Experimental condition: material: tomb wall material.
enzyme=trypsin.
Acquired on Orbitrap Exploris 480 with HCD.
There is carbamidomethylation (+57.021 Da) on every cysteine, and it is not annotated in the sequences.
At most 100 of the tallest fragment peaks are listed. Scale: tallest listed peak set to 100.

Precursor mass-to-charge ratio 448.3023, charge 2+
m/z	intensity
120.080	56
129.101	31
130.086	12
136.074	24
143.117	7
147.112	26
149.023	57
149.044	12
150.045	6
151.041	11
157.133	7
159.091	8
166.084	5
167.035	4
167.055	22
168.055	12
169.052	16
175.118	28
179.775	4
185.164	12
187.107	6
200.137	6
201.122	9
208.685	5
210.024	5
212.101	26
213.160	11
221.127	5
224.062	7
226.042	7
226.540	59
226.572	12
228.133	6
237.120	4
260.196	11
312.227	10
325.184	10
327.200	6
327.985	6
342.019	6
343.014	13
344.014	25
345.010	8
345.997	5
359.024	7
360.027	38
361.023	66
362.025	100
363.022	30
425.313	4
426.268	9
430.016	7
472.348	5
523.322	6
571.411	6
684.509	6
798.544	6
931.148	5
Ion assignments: [(147.112, "y1+"), (260.196, "y2+"), (472.348, "y4+"), (571.411, "y5+"), (684.509, "y6+"), (798.544, "y7+"), (212.101, "b2+"), (325.184, "b3+"), (523.322, "b5+"), (129.101, "y1-H2O+"), (130.086, "y1-NH3+")]
Peptide: PNIVVLIK
Match confidence: 90%
Calculated mass: 894.5902 Da | Share of listed intensity explained: 16% | Order not shown by the fragments: none